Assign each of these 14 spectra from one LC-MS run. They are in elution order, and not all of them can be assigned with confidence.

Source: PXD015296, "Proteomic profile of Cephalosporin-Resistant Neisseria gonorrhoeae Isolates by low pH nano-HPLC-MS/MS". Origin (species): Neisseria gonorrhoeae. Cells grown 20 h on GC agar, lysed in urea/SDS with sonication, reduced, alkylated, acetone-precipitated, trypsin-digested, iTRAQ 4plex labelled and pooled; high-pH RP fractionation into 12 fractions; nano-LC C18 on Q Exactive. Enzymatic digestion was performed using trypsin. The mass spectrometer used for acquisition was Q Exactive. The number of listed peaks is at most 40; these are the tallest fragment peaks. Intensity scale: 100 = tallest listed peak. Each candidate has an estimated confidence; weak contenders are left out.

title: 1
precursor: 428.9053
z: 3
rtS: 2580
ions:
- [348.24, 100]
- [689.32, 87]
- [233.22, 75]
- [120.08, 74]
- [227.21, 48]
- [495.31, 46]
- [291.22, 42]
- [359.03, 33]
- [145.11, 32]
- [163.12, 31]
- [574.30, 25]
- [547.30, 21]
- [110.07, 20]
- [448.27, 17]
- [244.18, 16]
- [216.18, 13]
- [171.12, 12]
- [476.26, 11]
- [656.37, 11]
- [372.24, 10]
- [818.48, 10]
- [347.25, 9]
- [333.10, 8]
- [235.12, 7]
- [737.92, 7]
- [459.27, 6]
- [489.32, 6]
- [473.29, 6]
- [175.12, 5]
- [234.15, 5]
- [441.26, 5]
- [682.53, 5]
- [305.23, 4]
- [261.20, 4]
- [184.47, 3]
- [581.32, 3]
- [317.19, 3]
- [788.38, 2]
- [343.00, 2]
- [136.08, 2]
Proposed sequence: (itraq4)-VQSDDVFGK(itraq4) picked at isotope +2 (prob. 99%)
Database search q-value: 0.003
Explained peaks: 291.22 y_1; 348.24 y_2; 495.31 y_3; 244.18 b_1; 372.24 b_2; 459.27 b_3; 574.30 b_4; 689.32 b_5; 788.38 b_6; 441.26 b_3-H2O; 216.18 a_1; 120.08 immonium F; 145.11 whole tag

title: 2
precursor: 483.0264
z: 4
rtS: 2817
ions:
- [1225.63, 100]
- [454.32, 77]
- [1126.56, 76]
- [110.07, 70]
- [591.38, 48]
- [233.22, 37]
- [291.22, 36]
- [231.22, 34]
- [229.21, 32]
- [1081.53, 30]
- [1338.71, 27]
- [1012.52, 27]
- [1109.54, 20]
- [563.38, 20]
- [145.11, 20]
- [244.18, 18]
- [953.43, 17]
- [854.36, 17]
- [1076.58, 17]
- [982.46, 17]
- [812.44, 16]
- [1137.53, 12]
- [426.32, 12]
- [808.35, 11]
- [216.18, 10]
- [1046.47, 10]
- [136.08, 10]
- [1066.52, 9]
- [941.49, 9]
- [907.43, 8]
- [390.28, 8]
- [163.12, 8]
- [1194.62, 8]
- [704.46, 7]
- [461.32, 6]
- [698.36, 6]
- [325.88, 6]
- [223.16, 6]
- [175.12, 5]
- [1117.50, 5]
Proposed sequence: (itraq4)-VPLHIVNAENSQAVK(itraq4) + a sodium ion in place of a proton (+21.982 Da) (site open) (prob. 90%)
Explained peaks: 291.22 y_1; 390.28 y_2; 461.32 y_3; 941.49 y_7; 1012.52 y_8; 1126.56 y_9; 1225.63 y_10; 1338.71 y_11; 244.18 b_1; 454.32 b_3; 591.38 b_4; 704.46 b_5; 1109.54 y_9-NH3; 216.18 a_1; 426.32 a_3; 563.38 a_4; 110.07 immonium H; 145.11 whole tag

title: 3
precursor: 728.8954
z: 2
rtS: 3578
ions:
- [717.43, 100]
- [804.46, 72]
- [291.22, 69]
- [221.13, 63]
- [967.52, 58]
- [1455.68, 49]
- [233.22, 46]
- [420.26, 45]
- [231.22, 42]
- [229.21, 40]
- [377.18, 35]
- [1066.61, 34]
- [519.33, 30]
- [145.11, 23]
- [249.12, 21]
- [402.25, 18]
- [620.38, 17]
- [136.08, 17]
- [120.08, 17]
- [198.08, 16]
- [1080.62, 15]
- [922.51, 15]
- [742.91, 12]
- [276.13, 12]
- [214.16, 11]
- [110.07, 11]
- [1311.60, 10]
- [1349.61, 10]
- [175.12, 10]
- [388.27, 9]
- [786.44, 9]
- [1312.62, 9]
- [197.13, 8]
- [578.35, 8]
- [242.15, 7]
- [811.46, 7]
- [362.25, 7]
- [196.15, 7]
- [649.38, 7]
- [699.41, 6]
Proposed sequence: TFQLYSPTVEK(itraq4) (prob. 99%)
Explained peaks: 291.22 y_1; 420.26 y_2; 519.33 y_3; 620.38 y_4; 717.43 y_5; 804.46 y_6; 967.52 y_7; 249.12 b_2; 377.18 b_3; 402.25 y_2-H2O; 699.41 y_5-H2O; 221.13 a_2; 214.16 internal-QL-CO; 242.15 internal-QL; 276.13 internal-FQ; 120.08 immonium F; 136.08 immonium Y; 145.11 whole tag

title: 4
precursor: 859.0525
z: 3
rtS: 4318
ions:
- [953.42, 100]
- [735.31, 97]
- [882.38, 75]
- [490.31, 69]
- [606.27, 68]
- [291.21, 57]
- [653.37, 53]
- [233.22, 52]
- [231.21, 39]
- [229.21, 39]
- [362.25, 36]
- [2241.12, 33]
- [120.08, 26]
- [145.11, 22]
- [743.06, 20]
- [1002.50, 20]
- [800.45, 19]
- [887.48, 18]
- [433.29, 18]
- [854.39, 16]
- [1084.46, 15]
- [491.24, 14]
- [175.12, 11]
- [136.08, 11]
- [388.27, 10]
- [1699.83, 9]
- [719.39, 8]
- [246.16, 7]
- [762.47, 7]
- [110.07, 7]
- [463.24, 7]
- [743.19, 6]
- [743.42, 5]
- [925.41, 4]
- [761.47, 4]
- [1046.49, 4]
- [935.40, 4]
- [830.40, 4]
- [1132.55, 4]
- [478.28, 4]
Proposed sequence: (itraq4)-TNMDEFAMGSTNEN(deam)SFYGAAK(itraq4) picked at isotope +1 (prob. 85%)
Explained peaks: 291.21 y_1; 362.25 y_2; 433.29 y_3; 490.31 y_4; 653.37 y_5; 800.45 y_6; 887.48 y_7; 1002.50 y_8; 246.16 b_1; 491.24 b_3; 606.27 b_4; 735.31 b_5; 882.38 b_6; 953.42 b_7; 1084.46 b_8; 463.24 a_3; 854.39 a_6; 120.08 immonium F; 136.08 immonium Y; 145.11 whole tag

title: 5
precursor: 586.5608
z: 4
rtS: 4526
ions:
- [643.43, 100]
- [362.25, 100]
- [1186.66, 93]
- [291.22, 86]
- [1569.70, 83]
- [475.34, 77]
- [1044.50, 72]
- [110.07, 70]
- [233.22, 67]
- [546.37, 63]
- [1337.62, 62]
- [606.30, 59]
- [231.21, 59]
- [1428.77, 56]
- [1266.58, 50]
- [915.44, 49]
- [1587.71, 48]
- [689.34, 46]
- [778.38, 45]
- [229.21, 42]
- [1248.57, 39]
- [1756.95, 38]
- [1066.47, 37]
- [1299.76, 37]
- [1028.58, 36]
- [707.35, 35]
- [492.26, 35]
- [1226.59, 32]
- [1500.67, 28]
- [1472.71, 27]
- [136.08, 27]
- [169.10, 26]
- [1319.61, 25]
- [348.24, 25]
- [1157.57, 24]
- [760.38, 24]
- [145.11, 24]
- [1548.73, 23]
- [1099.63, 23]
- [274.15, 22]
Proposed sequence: unknown

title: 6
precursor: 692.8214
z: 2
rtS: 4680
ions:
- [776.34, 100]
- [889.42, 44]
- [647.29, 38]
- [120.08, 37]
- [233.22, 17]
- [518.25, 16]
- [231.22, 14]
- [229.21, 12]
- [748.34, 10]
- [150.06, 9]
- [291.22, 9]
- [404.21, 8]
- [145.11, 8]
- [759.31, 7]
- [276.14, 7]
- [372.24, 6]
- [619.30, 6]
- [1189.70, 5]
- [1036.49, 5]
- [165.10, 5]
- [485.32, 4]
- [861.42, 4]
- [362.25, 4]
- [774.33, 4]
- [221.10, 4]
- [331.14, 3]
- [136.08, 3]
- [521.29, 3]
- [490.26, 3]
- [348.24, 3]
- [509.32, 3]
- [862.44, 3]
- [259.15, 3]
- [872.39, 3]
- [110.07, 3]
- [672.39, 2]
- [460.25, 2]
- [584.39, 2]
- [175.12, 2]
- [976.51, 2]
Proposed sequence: (itraq4)-MQNEEIFQAM (prob. 99%)
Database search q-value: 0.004
Explained peaks: 150.06 y_1; 221.10 y_2; 404.21 b_2; 518.25 b_3; 647.29 b_4; 776.34 b_5; 889.42 b_6; 1036.49 b_7; 331.14 y_3-H2O; 759.31 b_5-NH3; 872.39 b_6-NH3; 490.26 a_3; 619.30 a_4; 748.34 a_5; 861.42 a_6; 276.14 internal-FQ; 460.25 internal-IFQA; 120.08 immonium F; 145.11 whole tag

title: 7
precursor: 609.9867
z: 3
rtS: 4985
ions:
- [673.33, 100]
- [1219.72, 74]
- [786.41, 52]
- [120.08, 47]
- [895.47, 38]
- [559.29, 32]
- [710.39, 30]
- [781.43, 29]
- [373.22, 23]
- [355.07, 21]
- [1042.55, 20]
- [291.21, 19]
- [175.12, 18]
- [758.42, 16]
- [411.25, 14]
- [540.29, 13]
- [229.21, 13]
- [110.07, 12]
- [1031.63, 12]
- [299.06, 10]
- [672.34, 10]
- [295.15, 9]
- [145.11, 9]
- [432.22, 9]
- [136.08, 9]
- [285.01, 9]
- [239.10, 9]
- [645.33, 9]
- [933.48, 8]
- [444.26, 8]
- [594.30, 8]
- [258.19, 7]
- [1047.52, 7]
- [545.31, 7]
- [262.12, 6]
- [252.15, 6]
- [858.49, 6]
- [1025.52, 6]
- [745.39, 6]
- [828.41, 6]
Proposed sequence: (itraq4)-LN(deam)ADNIFNAVAEVHR (prob. 99%)
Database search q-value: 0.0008
Explained peaks: 175.12 y_1; 411.25 y_3; 540.29 y_4; 710.39 y_6; 781.43 y_7; 895.47 y_8; 1042.55 y_9; 258.19 b_1; 373.22 b_2; 444.26 b_3; 559.29 b_4; 673.33 b_5; 786.41 b_6; 933.48 b_7; 1047.52 b_8; 295.15 y_2-NH3; 594.30 y_5-NH3; 1025.52 y_9-NH3; 645.33 a_5; 758.42 a_6; 262.12 internal-FN; 432.22 internal-FNAV; 110.07 immonium H; 120.08 immonium F; 145.11 whole tag

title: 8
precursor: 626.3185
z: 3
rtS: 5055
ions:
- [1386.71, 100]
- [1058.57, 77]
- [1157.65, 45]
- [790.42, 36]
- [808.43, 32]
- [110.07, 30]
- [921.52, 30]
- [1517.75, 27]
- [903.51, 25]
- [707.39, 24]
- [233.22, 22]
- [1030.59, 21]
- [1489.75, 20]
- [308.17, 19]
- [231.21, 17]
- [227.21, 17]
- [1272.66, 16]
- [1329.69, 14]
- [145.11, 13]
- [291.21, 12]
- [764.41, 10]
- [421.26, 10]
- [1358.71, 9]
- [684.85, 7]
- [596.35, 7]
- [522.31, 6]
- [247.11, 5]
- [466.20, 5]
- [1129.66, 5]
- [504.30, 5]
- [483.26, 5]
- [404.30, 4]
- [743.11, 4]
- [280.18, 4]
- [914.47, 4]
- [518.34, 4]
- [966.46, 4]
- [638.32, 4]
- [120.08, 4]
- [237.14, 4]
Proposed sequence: (itraq4)-YITGQTLHVN(deam)GGMLMP (prob. 95%)
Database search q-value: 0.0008
Explained peaks: 247.11 y_2; 308.17 b_1; 421.26 b_2; 522.31 b_3; 707.39 b_5; 808.43 b_6; 921.52 b_7; 1058.57 b_8; 1157.65 b_9; 1272.66 b_10; 1329.69 b_11; 1386.71 b_12; 1517.75 b_13; 504.30 b_3-H2O; 790.42 b_6-H2O; 903.51 b_7-H2O; 684.85 b_12-H2O^2+; 280.18 a_1; 1358.71 a_12; 1489.75 a_13; 237.14 internal-HV; 110.07 immonium H; 145.11 whole tag

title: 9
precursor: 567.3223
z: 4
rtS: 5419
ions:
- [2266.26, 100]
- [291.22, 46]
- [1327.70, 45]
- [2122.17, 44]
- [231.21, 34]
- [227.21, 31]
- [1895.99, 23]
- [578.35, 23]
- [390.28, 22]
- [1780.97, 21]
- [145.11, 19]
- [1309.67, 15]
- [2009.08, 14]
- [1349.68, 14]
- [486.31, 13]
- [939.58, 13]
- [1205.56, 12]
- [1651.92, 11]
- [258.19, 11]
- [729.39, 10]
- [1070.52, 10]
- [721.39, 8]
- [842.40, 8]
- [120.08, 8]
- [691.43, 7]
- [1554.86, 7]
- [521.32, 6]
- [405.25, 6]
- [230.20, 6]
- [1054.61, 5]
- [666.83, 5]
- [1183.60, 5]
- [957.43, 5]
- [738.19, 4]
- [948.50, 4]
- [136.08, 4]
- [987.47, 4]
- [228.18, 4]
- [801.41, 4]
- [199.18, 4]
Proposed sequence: (itraq4)-IIDEGGLVRDDIIIGMVK(itraq4), carrying a sodium ion in place of a proton (+21.982 Da) at an undetermined site (prob. 90%)
Explained peaks: 291.22 y_1; 390.28 y_2; 521.32 y_3; 578.35 y_4; 691.43 y_5; 1054.61 y_8; 1651.92 y_14; 1780.97 y_15; 1895.99 y_16; 948.50 y_16^2+; 2009.08 y_17; 258.19 b_1; 486.31 b_3; 729.39 b_6; 1349.68 b_11; 666.83 b_11-NH3^2+; 230.20 a_1; 2266.26 precursor; 145.11 whole tag

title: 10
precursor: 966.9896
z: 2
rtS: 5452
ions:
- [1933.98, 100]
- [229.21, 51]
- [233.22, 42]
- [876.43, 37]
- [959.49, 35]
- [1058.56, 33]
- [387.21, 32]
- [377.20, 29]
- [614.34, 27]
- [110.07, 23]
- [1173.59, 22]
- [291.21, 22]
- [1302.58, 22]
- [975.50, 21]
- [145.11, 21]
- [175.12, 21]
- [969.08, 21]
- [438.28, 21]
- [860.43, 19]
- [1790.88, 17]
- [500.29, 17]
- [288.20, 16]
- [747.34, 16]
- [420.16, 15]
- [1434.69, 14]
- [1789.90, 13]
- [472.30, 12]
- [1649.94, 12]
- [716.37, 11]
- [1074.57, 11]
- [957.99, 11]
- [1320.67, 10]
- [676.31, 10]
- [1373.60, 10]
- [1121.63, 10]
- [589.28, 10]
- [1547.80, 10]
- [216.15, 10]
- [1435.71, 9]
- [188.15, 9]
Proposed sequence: no confident match

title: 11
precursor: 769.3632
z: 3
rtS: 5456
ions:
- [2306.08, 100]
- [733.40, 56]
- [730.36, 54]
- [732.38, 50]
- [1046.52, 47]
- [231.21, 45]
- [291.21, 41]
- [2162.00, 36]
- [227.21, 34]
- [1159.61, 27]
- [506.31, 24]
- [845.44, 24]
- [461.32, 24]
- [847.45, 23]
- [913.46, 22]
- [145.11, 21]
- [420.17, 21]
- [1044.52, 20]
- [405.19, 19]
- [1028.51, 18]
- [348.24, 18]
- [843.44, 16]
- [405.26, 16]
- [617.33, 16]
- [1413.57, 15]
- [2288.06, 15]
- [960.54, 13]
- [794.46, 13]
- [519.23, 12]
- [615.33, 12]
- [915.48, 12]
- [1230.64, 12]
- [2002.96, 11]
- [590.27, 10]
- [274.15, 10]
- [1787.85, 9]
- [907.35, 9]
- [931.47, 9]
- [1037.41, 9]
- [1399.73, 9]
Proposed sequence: not identified

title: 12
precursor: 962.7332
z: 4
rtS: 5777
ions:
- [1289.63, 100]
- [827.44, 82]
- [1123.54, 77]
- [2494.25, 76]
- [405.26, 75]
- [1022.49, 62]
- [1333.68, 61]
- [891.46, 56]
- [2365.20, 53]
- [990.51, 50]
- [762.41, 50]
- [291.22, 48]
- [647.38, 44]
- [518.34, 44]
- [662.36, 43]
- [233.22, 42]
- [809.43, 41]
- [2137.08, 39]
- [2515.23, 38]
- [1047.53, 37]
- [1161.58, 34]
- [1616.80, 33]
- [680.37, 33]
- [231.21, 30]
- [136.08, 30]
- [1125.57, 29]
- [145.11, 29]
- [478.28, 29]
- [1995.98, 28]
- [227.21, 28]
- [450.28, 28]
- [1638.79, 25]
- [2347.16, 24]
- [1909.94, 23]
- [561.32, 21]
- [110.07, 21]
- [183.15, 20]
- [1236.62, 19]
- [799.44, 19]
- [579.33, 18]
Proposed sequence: (itraq4)-IGYTTFYGNQIVDVHGLNIDQPLTMEDEINK(itraq4) with a sodium ion in place of a proton (+21.982 Da) (unlocalised) (prob. 90%)
Explained peaks: 291.22 y_1; 405.26 y_2; 518.34 y_3; 647.38 y_4; 762.41 y_5; 891.46 y_6; 1022.49 y_7; 1123.54 y_8; 1236.62 y_9; 1333.68 y_10; 1995.98 y_16; 2347.16 y_19; 478.28 b_3; 579.33 b_4; 680.37 b_5; 827.44 b_6; 990.51 b_7; 1047.53 b_8; 1161.58 b_9; 1289.63 b_10; 1616.80 b_13; 1909.94 b_16; 2137.08 b_18; 2515.23 b_21; 561.32 b_4-H2O; 662.36 b_5-H2O; 809.43 b_6-H2O; 450.28 a_3; 799.44 a_6; 110.07 immonium H; 136.08 immonium Y; 145.11 whole tag

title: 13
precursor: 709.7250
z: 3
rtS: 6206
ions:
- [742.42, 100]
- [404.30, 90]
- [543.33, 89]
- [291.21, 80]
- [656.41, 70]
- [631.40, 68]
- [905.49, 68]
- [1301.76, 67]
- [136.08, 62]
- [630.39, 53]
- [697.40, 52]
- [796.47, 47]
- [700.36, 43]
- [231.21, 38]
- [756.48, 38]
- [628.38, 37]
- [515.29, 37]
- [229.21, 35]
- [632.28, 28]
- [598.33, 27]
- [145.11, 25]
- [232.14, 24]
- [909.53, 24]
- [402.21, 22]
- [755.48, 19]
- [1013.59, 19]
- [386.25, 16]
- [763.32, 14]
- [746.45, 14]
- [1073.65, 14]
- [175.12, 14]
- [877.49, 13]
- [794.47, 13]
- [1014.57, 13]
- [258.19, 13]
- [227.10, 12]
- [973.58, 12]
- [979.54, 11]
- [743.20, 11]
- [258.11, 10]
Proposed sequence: (itraq4)-QELLNYLAEYN(deam)NILK(itraq4) (prob. 65%); alternatively (itraq4)-QELLNYLAEYNN(deam)ILK(itraq4) (prob. 35%)
The site of the modification is ambiguous.
Explained peaks for the leading candidate: 291.21 y_1; 404.30 y_2; 746.45 y_5; 402.21 b_2; 515.29 b_3; 628.38 b_4; 742.42 b_5; 905.49 b_6; 877.49 a_6; 136.08 immonium Y; 145.11 whole tag

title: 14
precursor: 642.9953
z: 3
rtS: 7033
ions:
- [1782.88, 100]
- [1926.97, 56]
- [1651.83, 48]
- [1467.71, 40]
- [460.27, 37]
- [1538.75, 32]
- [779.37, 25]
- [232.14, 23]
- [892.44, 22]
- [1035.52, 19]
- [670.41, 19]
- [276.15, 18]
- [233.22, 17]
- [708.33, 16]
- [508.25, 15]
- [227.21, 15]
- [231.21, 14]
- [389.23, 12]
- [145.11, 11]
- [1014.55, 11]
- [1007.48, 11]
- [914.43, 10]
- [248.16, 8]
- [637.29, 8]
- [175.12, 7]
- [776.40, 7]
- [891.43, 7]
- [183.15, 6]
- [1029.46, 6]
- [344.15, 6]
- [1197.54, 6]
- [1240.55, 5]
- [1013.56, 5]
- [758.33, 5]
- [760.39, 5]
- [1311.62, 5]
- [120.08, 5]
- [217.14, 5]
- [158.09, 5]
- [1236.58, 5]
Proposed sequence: (itraq4)-MIAPILDDIAAEFEGR + a sodium ion in place of a proton (+21.982 Da) (site open) (prob. 90%)
Explained peaks: 175.12 y_1; 232.14 y_2; 508.25 y_4; 637.29 y_5; 708.33 y_6; 779.37 y_7; 892.44 y_8; 1007.48 y_9; 1467.71 y_13; 1538.75 y_14; 1651.83 y_15; 276.15 b_1; 389.23 b_2; 460.27 b_3; 670.41 b_5; 1035.52 b_8; 158.09 y_1-NH3; 1240.55 y_11-NH3; 248.16 a_1; 1926.97 precursor; 120.08 immonium F; 145.11 whole tag